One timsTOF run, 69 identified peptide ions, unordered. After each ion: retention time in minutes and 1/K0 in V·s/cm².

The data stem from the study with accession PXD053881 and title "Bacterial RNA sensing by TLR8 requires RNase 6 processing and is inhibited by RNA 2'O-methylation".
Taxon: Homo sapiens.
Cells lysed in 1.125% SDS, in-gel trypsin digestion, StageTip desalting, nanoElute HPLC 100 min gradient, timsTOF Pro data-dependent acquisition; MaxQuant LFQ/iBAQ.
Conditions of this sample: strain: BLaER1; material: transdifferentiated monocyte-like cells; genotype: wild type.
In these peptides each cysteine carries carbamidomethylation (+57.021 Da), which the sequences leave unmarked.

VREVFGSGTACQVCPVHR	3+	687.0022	28.6	0.908
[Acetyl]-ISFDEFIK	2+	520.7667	79.1	0.851
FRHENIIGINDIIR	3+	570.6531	57.9	0.816
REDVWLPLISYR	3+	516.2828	76.9	0.818
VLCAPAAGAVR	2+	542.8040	15.4	0.854
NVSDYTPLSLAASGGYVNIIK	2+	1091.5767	85.3	1.244
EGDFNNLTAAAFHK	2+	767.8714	50.9	1.018
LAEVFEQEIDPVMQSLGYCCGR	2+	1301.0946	88.5	1.307
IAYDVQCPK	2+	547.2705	23.3	0.861
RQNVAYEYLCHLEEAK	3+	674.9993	58.2	0.929
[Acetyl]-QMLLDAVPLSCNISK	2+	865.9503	73.7	1.153
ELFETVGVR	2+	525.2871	49.1	0.843
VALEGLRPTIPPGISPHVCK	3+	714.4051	62.7	0.916
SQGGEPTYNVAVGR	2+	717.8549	27.0	0.944
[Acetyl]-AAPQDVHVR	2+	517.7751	18.7	0.854
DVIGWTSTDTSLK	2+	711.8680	61.5	0.972
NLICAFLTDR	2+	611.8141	76.8	0.912
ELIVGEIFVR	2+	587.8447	77.5	0.912
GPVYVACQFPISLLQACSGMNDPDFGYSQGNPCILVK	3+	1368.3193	91.4	1.181
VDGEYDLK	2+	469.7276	17.3	0.798
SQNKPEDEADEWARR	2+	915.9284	30.7	1.063
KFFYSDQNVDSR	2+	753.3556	26.7	0.979
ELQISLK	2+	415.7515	34.5	0.767
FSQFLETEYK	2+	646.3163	50.3	0.945
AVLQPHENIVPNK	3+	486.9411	26.8	0.866
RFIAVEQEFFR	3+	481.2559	63.0	0.758
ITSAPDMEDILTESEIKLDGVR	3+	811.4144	83.9	0.973
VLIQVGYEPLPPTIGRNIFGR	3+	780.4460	70.2	0.981
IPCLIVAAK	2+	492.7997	49.4	0.802
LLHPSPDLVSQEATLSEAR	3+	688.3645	58.2	0.897
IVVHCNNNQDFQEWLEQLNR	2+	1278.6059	77.7	1.304
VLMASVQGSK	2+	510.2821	19.0	0.846
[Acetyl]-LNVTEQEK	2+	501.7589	21.6	0.830
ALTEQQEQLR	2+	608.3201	15.6	0.879
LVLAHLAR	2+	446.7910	25.5	0.846
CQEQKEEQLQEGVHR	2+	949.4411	8.8	1.093
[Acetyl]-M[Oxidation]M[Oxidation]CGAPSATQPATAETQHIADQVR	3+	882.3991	51.3	1.068
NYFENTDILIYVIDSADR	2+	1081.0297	92.8	1.220
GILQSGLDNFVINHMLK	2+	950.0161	85.1	1.207
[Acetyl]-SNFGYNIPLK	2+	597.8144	67.1	0.887
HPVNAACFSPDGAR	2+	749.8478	20.3	0.982
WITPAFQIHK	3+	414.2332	55.7	0.752
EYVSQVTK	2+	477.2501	8.2	0.813
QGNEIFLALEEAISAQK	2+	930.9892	91.4	1.121
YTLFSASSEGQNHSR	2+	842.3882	27.6	1.102
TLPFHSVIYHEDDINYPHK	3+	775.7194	52.1	0.957
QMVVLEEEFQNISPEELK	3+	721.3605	83.0	0.919
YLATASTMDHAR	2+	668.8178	14.8	0.977
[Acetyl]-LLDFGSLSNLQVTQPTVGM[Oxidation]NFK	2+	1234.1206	91.1	1.290
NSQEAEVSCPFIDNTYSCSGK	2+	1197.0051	54.0	1.219
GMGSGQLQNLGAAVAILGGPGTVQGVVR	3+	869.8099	86.7	1.118
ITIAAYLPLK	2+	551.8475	76.4	0.861
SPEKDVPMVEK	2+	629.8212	15.6	0.943
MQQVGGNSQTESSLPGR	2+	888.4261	23.2	1.053
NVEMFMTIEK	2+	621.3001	62.9	0.903
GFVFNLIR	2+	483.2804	75.8	0.833
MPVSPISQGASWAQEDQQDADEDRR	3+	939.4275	55.6	0.962
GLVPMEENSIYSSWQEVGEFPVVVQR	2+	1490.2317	89.4	1.430
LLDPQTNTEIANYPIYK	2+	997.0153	67.1	1.135
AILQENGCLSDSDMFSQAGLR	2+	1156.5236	76.1	1.218
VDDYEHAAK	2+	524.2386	6.4	0.861
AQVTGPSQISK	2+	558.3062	12.6	0.861
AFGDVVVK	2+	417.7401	30.8	0.773
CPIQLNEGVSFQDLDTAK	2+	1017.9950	71.6	1.178
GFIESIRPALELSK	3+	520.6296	69.5	0.808
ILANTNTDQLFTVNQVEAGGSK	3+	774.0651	76.4	1.010
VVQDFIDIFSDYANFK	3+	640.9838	92.0	0.897
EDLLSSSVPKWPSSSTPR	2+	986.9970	70.0	1.163
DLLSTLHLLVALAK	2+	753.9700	95.2	1.093